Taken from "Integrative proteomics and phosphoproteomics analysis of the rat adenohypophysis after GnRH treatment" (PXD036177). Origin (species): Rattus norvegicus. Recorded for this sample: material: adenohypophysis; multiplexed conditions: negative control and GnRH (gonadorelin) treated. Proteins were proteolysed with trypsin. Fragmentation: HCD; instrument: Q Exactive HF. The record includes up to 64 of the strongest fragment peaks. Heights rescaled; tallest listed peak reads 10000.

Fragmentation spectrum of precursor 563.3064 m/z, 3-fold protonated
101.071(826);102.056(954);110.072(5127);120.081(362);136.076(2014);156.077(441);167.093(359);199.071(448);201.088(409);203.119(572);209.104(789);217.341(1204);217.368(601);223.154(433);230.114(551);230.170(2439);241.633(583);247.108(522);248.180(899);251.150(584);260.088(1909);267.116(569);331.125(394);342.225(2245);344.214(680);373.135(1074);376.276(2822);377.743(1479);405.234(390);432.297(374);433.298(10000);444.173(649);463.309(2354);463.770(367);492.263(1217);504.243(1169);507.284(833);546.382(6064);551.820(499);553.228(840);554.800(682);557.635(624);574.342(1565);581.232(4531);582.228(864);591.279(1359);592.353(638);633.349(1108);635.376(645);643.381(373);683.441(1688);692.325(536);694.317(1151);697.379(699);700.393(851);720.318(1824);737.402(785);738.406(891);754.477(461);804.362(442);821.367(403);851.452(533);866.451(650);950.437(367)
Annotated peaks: 110.072 = imm. H; 136.076 = imm. Y; 230.170 = intact tag; 376.276 = y1+; 557.635 = parent-NH3+++; 635.376 = y3+; 643.381 = b3+; 700.393 = b4+; 851.452 = y5+
Sequence: [TMT6plex]-HYLGHTDC[Carbamidomethyl]VK[TMT6plex], 98%
Modified residues: a TMT 6/10/11-plex tag on the N-terminus, carbamidomethylation on C8 and a TMT 6/10/11-plex tag on K10; Calculated monoisotopic mass: 1686.8918 Da; Explained intensity: 19%; Bonds covered: 5 of 9; Source protein: Echinoderm microtubule-associated protein-like 4 (Eml4, A0A0G2K2Z0); Residues whose order the peaks leave open: H1-L3, T6-D7, C8-V9